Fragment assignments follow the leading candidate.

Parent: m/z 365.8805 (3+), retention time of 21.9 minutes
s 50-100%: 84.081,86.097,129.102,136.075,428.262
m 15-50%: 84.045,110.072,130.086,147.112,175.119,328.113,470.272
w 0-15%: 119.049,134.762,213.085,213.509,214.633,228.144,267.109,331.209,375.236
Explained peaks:
175.119: y1 +R
331.209: y3 +GV
428.262: y4 +P
214.633: y4(2+)
228.144: b2 +AR
470.272: b4 +IE
84.045: Imm-E-H2O
86.097: Imm-L/I
Best hit: ARIEPTPGVR - 0.99
Modifications: none | Monoisotopic mass: 1094.6196 Da | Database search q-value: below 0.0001

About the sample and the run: Sample organism: Microbacterium sp. Experimental condition: strain: Viu2A. Protein cleavage by trypsin. Acquisition instrument: Q Exactive HF.